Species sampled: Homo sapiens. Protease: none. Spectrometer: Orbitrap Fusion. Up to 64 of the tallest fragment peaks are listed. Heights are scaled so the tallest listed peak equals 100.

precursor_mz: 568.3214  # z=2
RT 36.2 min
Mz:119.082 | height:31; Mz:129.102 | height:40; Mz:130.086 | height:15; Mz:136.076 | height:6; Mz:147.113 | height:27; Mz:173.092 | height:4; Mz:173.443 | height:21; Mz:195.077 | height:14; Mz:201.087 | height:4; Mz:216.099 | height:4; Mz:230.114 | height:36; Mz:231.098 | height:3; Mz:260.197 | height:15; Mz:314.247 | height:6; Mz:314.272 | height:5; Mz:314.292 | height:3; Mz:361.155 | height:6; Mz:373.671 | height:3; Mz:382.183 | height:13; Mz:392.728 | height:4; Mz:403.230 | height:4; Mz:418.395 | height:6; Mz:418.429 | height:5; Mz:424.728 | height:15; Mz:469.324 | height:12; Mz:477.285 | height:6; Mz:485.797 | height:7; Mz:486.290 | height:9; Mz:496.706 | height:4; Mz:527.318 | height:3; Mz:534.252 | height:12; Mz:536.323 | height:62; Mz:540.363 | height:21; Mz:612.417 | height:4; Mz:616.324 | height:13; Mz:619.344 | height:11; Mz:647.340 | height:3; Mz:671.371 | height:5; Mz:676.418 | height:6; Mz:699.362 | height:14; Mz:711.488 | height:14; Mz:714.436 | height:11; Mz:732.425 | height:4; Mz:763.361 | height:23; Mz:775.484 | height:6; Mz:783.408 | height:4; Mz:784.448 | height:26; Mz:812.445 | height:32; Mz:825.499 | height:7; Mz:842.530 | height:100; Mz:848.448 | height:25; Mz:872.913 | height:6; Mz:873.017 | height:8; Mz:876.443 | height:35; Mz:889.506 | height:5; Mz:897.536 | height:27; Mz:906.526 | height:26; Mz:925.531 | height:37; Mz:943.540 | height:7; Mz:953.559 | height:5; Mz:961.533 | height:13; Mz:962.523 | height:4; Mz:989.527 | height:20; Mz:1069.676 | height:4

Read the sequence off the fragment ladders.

Since the precursor at m/z 568.3214 has charge 2+, its neutral mass is 1134.628 Da.

y series | from C-terminus | start H2O + H+ (19.018):
y1 147.113: +128.095 = K
y2 260.197: +113.084 = L/I
y? 676.418: +416.221 = an unresolved gap
y? 775.484: +99.066 = V
y? 906.526: +131.042 = M
Last y ion to whole peptide (MH+): 229.11 = a gap that may be Q + T (this step gives no order)

b series, N-terminal end first, starting from the mass of a proton (1.007):
b2 230.114: +229.107 = a gap that may be Q + T (this step gives no order)
b3 361.155: +131.041 = M
b5 616.324: +255.169 = a gap that may be R + V (this step gives no order)
b6 763.361: +147.037 = M(+15.99)
b7 876.443: +113.082 = L/I
b8 989.527: +113.084 = L/I
How far from the last b ion to MH+ minus water? 128.10 = K

Between the cleavages of b 616.324 and y 676.418, by the precursor mass: 156.10 = R

Together the steps give (229.107 Da)MVRM[+15.9949]LLK, with each open stretch written as its mass. L is written for L/I.

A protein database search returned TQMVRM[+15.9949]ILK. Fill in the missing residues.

Gap 229.107 -> TQ (229.106)
Total: 1134.625 Da calculated, 1134.628 Da from the precursor.

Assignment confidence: very high
Fragment assignments: [(129.102, "y1-H2O"), (130.086, "y1-NH3"), (147.113, "y1"), (230.114, "b2"), (260.197, "y2"), (361.155, "b3"), (373.671, "b6-NH3++"), (382.183, "b6++"), (534.252, "int(MVRM[+15.9949])"), (536.323, "p-CH4SO++"), (612.417, "y5-CH4SO"), (616.324, "b5"), (676.418, "y5"), (699.362, "b6-CH4SO"), (711.488, "y6-CH4SO"), (763.361, "b6"), (775.484, "y6"), (812.445, "b7-CH4SO"), (842.530, "y7-CH4SO"), (848.448, "a7"), (876.443, "b7"), (889.506, "y7-NH3"), (906.526, "y7"), (925.531, "b8-CH4SO"), (961.533, "a8"), (989.527, "b8")]